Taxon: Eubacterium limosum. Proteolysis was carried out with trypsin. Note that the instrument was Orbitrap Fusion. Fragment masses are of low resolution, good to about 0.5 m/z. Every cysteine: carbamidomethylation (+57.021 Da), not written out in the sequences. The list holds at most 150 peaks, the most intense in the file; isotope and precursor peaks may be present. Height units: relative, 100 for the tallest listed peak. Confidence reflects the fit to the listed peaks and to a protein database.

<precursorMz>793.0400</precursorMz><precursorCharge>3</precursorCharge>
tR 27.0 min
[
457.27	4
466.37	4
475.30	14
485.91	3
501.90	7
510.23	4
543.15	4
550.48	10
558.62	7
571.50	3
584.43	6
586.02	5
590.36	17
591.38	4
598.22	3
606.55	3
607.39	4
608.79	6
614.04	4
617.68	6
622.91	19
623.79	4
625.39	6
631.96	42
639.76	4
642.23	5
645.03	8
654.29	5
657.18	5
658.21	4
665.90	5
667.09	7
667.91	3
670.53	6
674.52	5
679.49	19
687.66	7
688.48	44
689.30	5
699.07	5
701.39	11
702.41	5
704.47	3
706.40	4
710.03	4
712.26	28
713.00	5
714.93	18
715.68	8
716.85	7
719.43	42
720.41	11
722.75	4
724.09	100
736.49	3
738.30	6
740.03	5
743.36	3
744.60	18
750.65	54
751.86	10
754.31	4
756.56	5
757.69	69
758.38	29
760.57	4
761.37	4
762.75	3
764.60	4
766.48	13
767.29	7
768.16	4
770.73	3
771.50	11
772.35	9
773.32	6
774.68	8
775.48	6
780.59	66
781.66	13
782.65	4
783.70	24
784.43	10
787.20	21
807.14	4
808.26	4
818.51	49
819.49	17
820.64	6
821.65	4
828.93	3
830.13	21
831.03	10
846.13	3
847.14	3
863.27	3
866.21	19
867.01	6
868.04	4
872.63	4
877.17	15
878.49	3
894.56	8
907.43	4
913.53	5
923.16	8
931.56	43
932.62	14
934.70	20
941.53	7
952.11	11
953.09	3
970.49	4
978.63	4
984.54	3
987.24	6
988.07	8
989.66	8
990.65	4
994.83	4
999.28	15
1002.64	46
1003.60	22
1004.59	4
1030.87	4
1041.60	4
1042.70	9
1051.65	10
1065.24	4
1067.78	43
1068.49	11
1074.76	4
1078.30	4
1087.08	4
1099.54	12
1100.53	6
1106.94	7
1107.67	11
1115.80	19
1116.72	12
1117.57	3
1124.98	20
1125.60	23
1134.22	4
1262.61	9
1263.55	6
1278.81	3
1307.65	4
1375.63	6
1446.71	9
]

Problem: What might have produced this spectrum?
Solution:
  KDHEDESEEYLALVEDAKEK, 99%

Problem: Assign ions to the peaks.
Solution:
475.30,y4
510.23,b4
550.48,b9++
590.36,y5
591.38,y5 M+1
622.91,b10-H2O++
625.39,b5
631.96,b10++
679.49,b11-H2O++
688.48,b11++
701.39,y6-H2O or b18+++
704.47,y12++
712.26,y18+++
714.93,b12-H2O++
719.43,y6
720.41,y6 M+1
724.09,b12++
750.65,y19+++
754.31,b6
771.50,b13-H2O++
780.59,b13++
787.20,p-H2O+++
818.51,y7
819.49,y7 M+1
830.13,b14++
877.17,y15++
913.53,y8-H2O
931.56,y8
932.62,y8 M+1
934.70,y16++
952.11,b16++
970.49,b8
999.28,y17++
1002.64,y9
1003.60,y9 M+1
1042.70,b18-H2O++
1051.65,b18++
1067.78,y18++
1099.54,b9
1100.53,b9 M+1
1124.98,y19++
1262.61,b10
1263.55,b10 M+1
1278.81,y11
1375.63,b11
1446.71,b12

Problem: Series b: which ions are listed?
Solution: b4, b5, b6, b8, b9, b10, b11, b12, b13, b14, b16 and b18.

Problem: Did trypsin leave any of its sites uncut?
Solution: Yes, 2; the enzyme did not cut after K1 and K18.